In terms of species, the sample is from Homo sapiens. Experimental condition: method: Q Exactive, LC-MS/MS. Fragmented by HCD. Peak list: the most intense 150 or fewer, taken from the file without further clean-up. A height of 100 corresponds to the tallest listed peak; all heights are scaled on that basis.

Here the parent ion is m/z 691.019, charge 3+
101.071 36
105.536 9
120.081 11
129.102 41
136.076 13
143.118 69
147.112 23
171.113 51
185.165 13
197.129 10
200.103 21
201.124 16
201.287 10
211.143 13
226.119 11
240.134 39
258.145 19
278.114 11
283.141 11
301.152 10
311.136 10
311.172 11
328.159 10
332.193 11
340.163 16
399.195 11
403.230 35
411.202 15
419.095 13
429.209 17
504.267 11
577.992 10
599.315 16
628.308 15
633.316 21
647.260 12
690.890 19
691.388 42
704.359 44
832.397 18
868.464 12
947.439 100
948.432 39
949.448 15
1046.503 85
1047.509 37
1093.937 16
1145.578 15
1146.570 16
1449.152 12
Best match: AVSAAGAAAQQVVDQATEAGQK, almost certain
Modifications: none
Monoisotopic mass: 2070.0342 Da
Bonds covered: 11 of 21
Taxon: Homo sapiens
Precursor neutral mass: 2070.035 Da
Stretches of unproven order: A1-V2, A4-A8, A9-Q11, D14-Q15, T17-E18, G20-Q21
What each peak is:
| m/z | ion |
|---|---|
| 101.071 | Imm-Q |
| 129.102 | y1-H2O |
| 143.118 | a2 |
| 147.112 | y1 |
| 171.113 | b2 |
| 200.103 | int AQ |
| 240.134 | b3-H2O |
| 258.145 | b3 |
| 283.141 | int QAT-H2O |
| 301.152 | int QAT |
| 311.172 | b4-H2O |
| 328.159 | int AQQ |
| 332.193 | y3 |
| 399.195 | int AAQQ |
| 403.230 | y4 |
| 599.315 | b8 |
| 633.316 | y6 |
| 704.359 | y7 |
| 947.439 | y9 |
| 1046.503 | y10 |
| 1047.509 | y10 isotope |
| 1145.578 | y11 |